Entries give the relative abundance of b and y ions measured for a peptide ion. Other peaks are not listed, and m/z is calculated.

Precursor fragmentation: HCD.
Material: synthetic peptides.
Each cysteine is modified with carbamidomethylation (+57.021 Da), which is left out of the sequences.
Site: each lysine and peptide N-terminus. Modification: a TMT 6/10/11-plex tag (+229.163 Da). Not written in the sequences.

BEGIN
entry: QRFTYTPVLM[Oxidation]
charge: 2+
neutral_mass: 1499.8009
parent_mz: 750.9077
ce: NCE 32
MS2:
(611.843, 100) [b8++]
(668.385, 54) [b9++]
(1222.678, 43) [b8]
(279.137, 36) [y2]
(1026.557, 34) [b6]
(166.053, 32) [y1]
(513.782, 25) [b6++]
(475.258, 15) [y4]
(1335.762, 10) [b9]
(925.509, 9) [b5]
(463.258, 5) [b5++]
(1123.610, 4) [b7]
END

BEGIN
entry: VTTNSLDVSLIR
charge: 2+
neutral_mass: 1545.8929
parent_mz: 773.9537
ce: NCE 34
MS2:
(587.388, 100) [y5]
(960.520, 75) [b7]
(329.239, 58) [b1]
(1218.669, 58) [y11]
(175.119, 50) [y1]
(430.286, 17) [b2]
(732.409, 17) [b5]
(1059.588, 17) [b8]
(1146.620, 17) [b9]
(531.334, 8) [b3]
(645.377, 8) [b4]
(845.493, 8) [b6]
(1016.573, 8) [y9]
(1117.621, 8) [y10]
(1372.788, 8) [b11]
END

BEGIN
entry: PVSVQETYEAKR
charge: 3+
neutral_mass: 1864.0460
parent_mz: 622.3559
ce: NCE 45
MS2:
(513.323, 100) [b3]
(175.119, 83) [y1]
(426.291, 47) [b2]
(612.392, 45) [b4]
(740.450, 33) [b5]
(869.493, 23) [b6]
(603.414, 19) [y3]
(1253.669, 19) [y8]
(996.568, 17) [y6]
(1125.610, 17) [y7]
(1439.769, 17) [y10]
(302.211, 15) [y3++]
(895.520, 12) [y5]
(970.541, 12) [b7]
(498.787, 11) [y6++]
(1352.737, 10) [y9]
(720.388, 9) [y10++]
(732.457, 9) [y4]
(1538.838, 8) [y11]
(627.338, 6) [y8++]
(532.377, 5) [y2]
(327.223, 4) [b1]
(845.974, 4) [b11++]
(366.732, 3) [y4++]
(563.309, 3) [y7++]
(676.872, 3) [y9++]
(769.922, 3) [y11++]
(1133.604, 3) [b8]
(1262.647, 3) [b9]
(1333.684, 2) [b10]
END

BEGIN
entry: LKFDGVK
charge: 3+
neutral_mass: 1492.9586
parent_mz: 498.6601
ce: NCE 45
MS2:
(532.366, 100) [y3]
(376.276, 74) [y1]
(481.807, 54) [b4++]
(343.254, 44) [b1]
(794.461, 25) [y5]
(647.393, 24) [y4]
(510.318, 14) [b5++]
(962.608, 14) [b4]
(350.760, 12) [b2++]
(475.344, 12) [y2]
(576.363, 10) [y6++]
(424.294, 5) [b3++]
(1019.629, 5) [b5]
(700.512, 4) [b2]
(559.852, 3) [b6++]
(1118.697, 2) [b6]
(1151.719, 2) [y6]
END

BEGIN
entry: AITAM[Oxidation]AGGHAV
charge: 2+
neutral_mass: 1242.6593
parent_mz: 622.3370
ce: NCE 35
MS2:
(528.279, 100) [b9++]
(918.492, 75) [b8]
(586.376, 43) [b4]
(326.182, 37) [y3]
(301.207, 31) [b1]
(861.470, 31) [b7]
(414.291, 27) [b2]
(563.797, 27) [b10++]
(733.412, 23) [b5]
(515.339, 19) [b3]
(804.449, 16) [b6]
(440.225, 11) [y5]
(511.262, 8) [y6]
(189.123, 6) [y2]
(383.204, 6) [y4]
(118.086, 4) [y1]
END

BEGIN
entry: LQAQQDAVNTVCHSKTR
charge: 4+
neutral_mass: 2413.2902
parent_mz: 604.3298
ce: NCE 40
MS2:
(471.313, 100) [b2]
(542.350, 65) [b3]
(666.356, 60) [y9++]
(670.409, 47) [b4]
(343.254, 31) [b1]
(715.890, 27) [y10++]
(609.335, 26) [y8++]
(175.119, 25) [y1]
(751.409, 25) [y11++]
(509.277, 18) [y6++]
(808.922, 18) [y12++]
(913.494, 18) [b6]
(558.811, 17) [y7++]
(1017.546, 17) [y6]
(984.531, 10) [b7]
(429.261, 9) [y5++]
(720.457, 9) [y4]
(857.515, 9) [y5]
(1116.615, 6) [y7]
(1331.705, 6) [y9]
(798.467, 5) [b5]
(1217.662, 4) [y8]
(276.167, 3) [y2]
(360.732, 3) [y4++]
(872.952, 3) [y13++]
END

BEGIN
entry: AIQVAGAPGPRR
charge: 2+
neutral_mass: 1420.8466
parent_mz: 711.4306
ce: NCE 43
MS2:
(301.207, 100) [b1]
(175.119, 88) [y1]
(542.350, 61) [b3]
(414.291, 45) [b2]
(769.477, 30) [b6]
(641.418, 24) [b4]
(840.514, 22) [b7]
(712.456, 17) [b5]
(1247.742, 10) [b11]
(624.375, 8) [b11++]
(582.347, 7) [y5]
(781.443, 5) [y8]
(880.511, 4) [y9]
(1008.570, 4) [y10]
(710.406, 3) [y7]
(994.588, 3) [b9]
(428.273, 2) [y3]
(653.384, 2) [y6]
(1121.654, 2) [y11]
(561.331, 1) [y11++]
END

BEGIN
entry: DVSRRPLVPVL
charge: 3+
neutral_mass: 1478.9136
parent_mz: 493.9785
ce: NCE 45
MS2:
(345.197, 100) [b1]
(527.322, 48) [b7++]
(132.102, 28) [y1]
(470.780, 26) [b6++]
(444.266, 20) [b2]
(344.203, 16) [b4++]
(422.254, 14) [b5++]
(231.170, 12) [y2]
(531.298, 10) [b3]
(328.223, 8) [y3]
(576.856, 7) [b8++]
(687.399, 6) [b4]
(625.383, 3) [b9++]
(940.553, 2) [b6]
(1053.637, 2) [b7]
(793.529, 1) [y7]
END

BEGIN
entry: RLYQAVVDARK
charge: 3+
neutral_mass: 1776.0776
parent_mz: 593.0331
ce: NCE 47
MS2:
(302.211, 100) [y3++]
(376.276, 56) [y1]
(431.261, 19) [b5++]
(395.742, 17) [b4++]
(386.271, 16) [b1]
(1174.678, 15) [b8]
(701.412, 13) [b10++]
(587.843, 11) [b8++]
(603.414, 11) [y3]
(662.419, 9) [b3]
(790.477, 9) [b4]
(480.795, 8) [b6++]
(861.514, 8) [b5]
(639.872, 4) [y9++]
(817.509, 4) [y5]
(960.583, 4) [b6]
(266.692, 3) [y2++]
(193.639, 2) [b1++]
(331.713, 2) [b3++]
(499.355, 2) [b2]
(558.340, 2) [y8++]
(623.361, 2) [b9++]
(696.414, 2) [y10++]
(718.441, 2) [y4]
(916.578, 2) [y6]
(987.615, 2) [y7]
END

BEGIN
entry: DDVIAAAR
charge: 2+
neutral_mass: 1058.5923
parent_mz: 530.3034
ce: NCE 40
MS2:
(175.119, 100) [y1]
(460.224, 87) [b2]
(559.292, 83) [b3]
(743.414, 82) [b5]
(672.377, 75) [b4]
(600.383, 66) [y6]
(715.410, 49) [y7]
(814.451, 42) [b6]
(501.314, 31) [y5]
(388.230, 22) [y4]
(345.197, 21) [b1]
(885.488, 16) [b7]
(246.156, 8) [y2]
(317.193, 6) [y3]
END

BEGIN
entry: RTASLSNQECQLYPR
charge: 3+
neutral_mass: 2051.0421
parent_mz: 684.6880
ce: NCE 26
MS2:
(608.828, 100) [b9++]
(809.414, 82) [b12++]
(272.172, 77) [y2]
(544.307, 75) [b8++]
(752.872, 67) [b11++]
(836.408, 67) [y6]
(890.946, 62) [b13++]
(965.451, 49) [y7]
(435.235, 48) [y3]
(480.277, 36) [b7++]
(688.843, 30) [b10++]
(676.378, 27) [y5]
(548.319, 26) [y4]
(423.256, 18) [b6++]
(175.119, 17) [y1]
(1093.510, 15) [y8]
(959.547, 12) [b7]
(379.740, 11) [b5++]
(845.504, 11) [b6]
(323.198, 9) [b4++]
(1207.552, 9) [y9]
(418.708, 8) [y6++]
(758.472, 8) [b5]
(1294.584, 7) [y10]
(1216.648, 5) [b9]
(547.258, 4) [y8++]
(604.280, 4) [y9++]
(939.472, 4) [b14++]
(244.163, 3) [b2++]
(1087.606, 3) [b8]
(193.639, 2) [b1++]
(279.682, 2) [b3++]
(645.388, 2) [b4]
(483.229, 1) [y7++]
END

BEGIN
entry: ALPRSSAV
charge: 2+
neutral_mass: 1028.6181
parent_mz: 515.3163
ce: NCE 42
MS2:
(414.291, 100) [b2]
(301.207, 40) [b1]
(616.341, 21) [y6]
(334.226, 20) [b4++]
(189.123, 15) [y2]
(729.425, 12) [y7]
(118.086, 11) [y1]
(456.777, 11) [b7++]
(421.258, 5) [b6++]
(377.742, 4) [b5++]
(519.289, 2) [y5]
END

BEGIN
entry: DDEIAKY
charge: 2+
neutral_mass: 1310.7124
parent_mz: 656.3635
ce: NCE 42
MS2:
(589.267, 100) [b3]
(460.224, 75) [b2]
(702.351, 47) [b4]
(773.388, 28) [b5]
(345.197, 27) [b1]
(610.376, 24) [y3]
(539.339, 22) [y2]
(723.460, 10) [y4]
(182.081, 8) [y1]
(852.503, 8) [y5]
(967.530, 6) [y6]
(565.827, 4) [b6++]
END

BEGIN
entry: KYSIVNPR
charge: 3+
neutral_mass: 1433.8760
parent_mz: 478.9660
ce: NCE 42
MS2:
(419.265, 100) [b3++]
(475.807, 61) [b4++]
(175.119, 37) [y1]
(272.172, 36) [y2]
(525.342, 29) [b5++]
(848.462, 22) [y7]
(582.363, 21) [b6++]
(685.399, 21) [y6]
(485.283, 19) [y4]
(375.749, 17) [b2++]
(294.218, 13) [b1++]
(598.367, 12) [y5]
(386.215, 9) [y3]
(837.523, 6) [b3]
(587.428, 4) [b1]
(950.608, 4) [b4]
END